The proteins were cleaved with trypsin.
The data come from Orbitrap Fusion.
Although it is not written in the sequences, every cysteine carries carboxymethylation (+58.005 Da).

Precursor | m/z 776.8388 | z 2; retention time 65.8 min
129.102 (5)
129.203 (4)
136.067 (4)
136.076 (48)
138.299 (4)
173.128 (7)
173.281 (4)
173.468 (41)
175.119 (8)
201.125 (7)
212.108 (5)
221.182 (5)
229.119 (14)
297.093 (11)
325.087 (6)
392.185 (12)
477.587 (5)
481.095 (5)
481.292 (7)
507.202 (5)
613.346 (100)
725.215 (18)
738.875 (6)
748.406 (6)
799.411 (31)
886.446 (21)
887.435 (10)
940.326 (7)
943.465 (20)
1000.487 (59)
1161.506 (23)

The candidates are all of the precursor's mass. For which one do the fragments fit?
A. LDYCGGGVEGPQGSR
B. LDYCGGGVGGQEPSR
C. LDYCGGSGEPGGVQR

Select C (LDYCGGSGEPGGVQR). The counts of b and y ions that match are 7 for A, 7 for B and 10 for C.

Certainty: 99%
Identified fragments:
- 136.076: immonium Y
- 175.119: y1
- 201.125: a2
- 229.119: b2
- 297.093: int. YC-CO
- 325.087: int. YC
- 392.185: b3
- 613.346: y6
- 799.411: y8
- 886.446: y9
- 940.326: b9
- 943.465: y10
- 1000.487: y11
- 1161.506: y12